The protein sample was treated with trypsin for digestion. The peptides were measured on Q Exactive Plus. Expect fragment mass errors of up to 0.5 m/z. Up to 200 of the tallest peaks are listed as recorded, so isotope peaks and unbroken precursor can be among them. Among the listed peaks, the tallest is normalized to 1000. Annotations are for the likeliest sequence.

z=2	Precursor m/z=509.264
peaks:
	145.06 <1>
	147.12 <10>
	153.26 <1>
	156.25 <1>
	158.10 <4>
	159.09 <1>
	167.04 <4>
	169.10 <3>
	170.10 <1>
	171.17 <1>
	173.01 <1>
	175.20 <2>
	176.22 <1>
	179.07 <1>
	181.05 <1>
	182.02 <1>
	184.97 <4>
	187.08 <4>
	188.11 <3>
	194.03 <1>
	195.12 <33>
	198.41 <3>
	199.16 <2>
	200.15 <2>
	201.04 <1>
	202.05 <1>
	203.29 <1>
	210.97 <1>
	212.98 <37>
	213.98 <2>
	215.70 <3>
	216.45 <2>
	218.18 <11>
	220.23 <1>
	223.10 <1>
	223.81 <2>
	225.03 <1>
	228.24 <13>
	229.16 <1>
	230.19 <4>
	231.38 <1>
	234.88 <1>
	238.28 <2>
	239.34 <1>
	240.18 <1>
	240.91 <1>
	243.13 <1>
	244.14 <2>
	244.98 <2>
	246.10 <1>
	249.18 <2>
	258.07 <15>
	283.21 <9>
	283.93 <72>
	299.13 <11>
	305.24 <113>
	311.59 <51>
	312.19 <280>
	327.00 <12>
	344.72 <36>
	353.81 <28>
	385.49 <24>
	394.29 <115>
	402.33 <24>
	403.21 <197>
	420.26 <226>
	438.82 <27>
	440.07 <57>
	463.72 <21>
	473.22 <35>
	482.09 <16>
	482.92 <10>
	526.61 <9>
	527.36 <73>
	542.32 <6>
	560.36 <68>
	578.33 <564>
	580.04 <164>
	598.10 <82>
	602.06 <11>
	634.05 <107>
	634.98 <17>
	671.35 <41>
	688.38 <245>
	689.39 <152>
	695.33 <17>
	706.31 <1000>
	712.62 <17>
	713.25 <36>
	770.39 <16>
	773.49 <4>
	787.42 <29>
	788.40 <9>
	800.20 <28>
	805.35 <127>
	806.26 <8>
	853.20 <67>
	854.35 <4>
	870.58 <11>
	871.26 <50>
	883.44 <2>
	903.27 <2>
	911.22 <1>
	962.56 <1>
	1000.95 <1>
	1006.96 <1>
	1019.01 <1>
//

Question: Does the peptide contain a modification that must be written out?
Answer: Yes, it bears formylation on the N-terminus.

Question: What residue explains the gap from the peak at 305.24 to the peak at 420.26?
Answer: The gap is 115.02, which matches aspartate (D), residue mass 115.03.

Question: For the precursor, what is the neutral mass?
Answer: The expression (m/z − 1.00728) × 2 evaluates to 1016.513 Da.

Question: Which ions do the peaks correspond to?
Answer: 305.24 y3 | 420.26 y4 | 578.33 y6 | 706.31 y7 | 353.81 y7^2 | 805.35 y8 | 438.82 y9^2 | 212.98 b2 | 312.19 b3 | 440.07 b4 | 527.36 b5 | 598.10 b6 | 713.25 b7 | 800.20 b8 | 871.26 b9 | 402.33 y4-18 | 473.22 y5-18 | 560.36 y6-18 | 688.38 y7-18 | 344.72 y7-18^2 | 787.42 y8-18 | 394.29 y8-18^2 | 195.12 b2-18 | 853.20 b9-18 | 403.21 y8^2 or y4-17 | 788.40 y8-18 M+1 | 806.26 y8 M+1

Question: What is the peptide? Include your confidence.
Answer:
* (+27.99)-LAVQSADSAK, 90%

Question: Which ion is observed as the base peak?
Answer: The ion y7 gives the peak at m/z 706.31; it corresponds to the last 7 residues (QSADSAK), charge 1+.

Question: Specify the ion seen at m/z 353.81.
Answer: The ion observed at m/z 353.81 is y7^2. It represents the last 7 residues (QSADSAK), charge 2+.

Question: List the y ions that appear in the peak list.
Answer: y3, y4, y6, y7, y8 and y9.

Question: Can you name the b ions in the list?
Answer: b2, b3, b4, b5, b6, b7, b8 and b9.